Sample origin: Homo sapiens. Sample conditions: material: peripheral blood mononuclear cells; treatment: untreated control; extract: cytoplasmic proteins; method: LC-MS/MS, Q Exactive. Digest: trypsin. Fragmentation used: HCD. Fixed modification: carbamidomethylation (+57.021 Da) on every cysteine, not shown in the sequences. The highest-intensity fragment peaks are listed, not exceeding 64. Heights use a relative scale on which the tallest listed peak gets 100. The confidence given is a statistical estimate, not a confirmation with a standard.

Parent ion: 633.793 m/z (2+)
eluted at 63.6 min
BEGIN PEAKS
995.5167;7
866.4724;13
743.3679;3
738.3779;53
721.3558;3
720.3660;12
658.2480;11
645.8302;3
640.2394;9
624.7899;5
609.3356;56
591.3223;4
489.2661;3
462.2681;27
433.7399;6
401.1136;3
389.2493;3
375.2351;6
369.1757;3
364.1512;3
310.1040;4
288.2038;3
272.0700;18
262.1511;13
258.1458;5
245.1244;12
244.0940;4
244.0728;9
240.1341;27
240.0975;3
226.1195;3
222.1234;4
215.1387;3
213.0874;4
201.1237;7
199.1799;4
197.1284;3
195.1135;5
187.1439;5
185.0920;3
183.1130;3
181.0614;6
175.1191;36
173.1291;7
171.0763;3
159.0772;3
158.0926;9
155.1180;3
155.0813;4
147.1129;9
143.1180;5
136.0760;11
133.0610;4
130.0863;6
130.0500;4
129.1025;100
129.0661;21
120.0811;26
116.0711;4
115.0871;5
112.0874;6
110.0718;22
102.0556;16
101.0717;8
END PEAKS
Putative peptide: (-17.03)-QCEKEFSISR (confidence 99%)
Formula: C53H83N15O19S | Calculated mass: 1265.5710 Da | Matched intensity: 61% | Backbone bonds with an ion: 8 of 9 | Protein match: RUN and FYVE domain-containing protein 1 (RUFY1, Q96T51) | Position in protein: 650-659 | Species: Homo sapiens | Measured neutral mass: 1265.571 Da | Order taken from the database: Q1-C2
Annotation: 101.0717 immonium Q; 102.0556 immonium E; 112.0874 immonium R-NH3; 120.0811 immonium F; 158.0926 y1-NH3; 173.1291 SI-CO internal; 175.1191 y1; 183.1130 SI-H2O internal; 201.1237 SI internal; 240.1341 EK-H2O internal; 244.0728 a2; 245.1244 y2-NH3; 258.1458 EK internal; 262.1511 y2; 272.0700 b2; 364.1512 EFS internal; 375.2351 y3; 401.1136 b3; 433.7399 y7^2+; 462.2681 y4; 591.3223 y5-H2O; 609.3356 y5; 624.7899 p-H2O^2+; 640.2394 b5-H2O; 658.2480 b5; 720.3660 y6-H2O; 721.3558 y6-NH3; 738.3779 y6; 866.4724 y7; 995.5167 y8